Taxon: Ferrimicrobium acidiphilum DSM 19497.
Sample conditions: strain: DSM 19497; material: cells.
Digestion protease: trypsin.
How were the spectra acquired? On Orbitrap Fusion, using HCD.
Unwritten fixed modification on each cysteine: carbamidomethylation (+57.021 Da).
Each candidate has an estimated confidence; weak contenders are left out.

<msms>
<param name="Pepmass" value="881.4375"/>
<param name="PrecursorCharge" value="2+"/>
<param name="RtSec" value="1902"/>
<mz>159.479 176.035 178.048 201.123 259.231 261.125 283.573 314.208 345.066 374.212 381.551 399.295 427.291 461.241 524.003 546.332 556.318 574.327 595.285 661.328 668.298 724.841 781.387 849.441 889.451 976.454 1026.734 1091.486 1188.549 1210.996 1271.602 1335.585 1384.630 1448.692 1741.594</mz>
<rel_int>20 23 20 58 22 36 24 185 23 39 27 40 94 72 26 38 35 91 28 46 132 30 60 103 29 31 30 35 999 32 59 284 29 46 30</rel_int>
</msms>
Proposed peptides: {"SLLIM[Oxidation]PDSDISEQAAR": "confident"}
PTMs: oxidation on M5 | Calculated monoisotopic mass: 1760.8615 Da | Mass error: -0.6 ppm | Intensity explained: 84% | Protein match: Sensor protein KdpD (kdpD2, A0A0D8FTI1)
Fragment ions:
661.328 → y6
889.451 → y8
976.454 → y9
1091.486 → y10
1188.549 → y11
1335.585 → y12
668.298 → y12 2+
1448.692 → y13
724.841 → y13 2+
781.387 → y14 2+
201.123 → b2
314.208 → b3
427.291 → b4
574.327 → b5
556.318 → b5-H2O
399.295 → a4
546.332 → a5
849.441 → prec-CH4SO 2+
261.125 → int. IM[Oxidation]
374.212 → int. LIM[Oxidation]